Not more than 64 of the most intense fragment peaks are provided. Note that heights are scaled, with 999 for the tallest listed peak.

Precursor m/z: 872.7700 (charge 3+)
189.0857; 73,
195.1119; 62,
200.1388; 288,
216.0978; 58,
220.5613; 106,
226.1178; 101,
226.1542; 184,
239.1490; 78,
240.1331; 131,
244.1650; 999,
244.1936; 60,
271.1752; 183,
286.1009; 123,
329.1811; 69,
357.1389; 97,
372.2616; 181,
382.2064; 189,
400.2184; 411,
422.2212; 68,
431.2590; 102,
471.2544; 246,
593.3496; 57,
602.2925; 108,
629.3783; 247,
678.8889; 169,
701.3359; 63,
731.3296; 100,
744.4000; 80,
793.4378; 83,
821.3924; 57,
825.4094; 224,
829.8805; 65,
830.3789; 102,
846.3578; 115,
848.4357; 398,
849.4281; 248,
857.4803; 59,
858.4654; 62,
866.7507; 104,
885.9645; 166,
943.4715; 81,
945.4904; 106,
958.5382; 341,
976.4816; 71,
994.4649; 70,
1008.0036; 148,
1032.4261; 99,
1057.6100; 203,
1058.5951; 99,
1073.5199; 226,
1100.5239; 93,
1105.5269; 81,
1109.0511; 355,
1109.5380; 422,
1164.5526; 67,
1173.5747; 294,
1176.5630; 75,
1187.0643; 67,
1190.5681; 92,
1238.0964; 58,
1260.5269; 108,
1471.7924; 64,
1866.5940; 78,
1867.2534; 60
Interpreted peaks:
200.1388,int. AK
226.1542,y2-H2O
244.1650,y2
271.1752,b3
329.1811,int. AKE
372.2616,y3
382.2064,b4-H2O
400.2184,b4
471.2544,b5
593.3496,y10^2
602.2925,b6
629.3783,y5
678.8889,y12^2
731.3296,b7
744.4000,y6
825.4094,y22^3
829.8805,b16^2
830.3789,b16^2 iso1
846.3578,b8
857.4803,y7
866.7507,prec-H2O^3
885.9645,y16^2
943.4715,y17^2
958.5382,y8
994.4649,b19^2
1008.0036,y18^2
1032.4261,b10
1057.6100,y9
1073.5199,y19^2
1100.5239,y20-NH3^2
1109.0511,y20^2
1164.5526,y21-H2O^2
1173.5747,y21^2
1187.0643,b22^2
1260.5269,b12
1471.7924,y13
Proposed peptides: {"AAKEAMEDGEIDGNKVTLDWAKPK": "99%"}
Theoretical neutral mass: 2615.2901 Da
Bonds covered: 18 of 23
From protein: Nucleolin (NCL, P19338)
Organism: Homo sapiens
Neutral mass: 2615.288 Da
Order not fixed by the main ion series: G9-E10, G13-N14, W20-A21, P23-K24

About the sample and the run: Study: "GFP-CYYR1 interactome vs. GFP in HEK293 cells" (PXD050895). The sample material stems from Homo sapiens. Digest: trypsin. Setup: Q Exactive HF-X, HCD.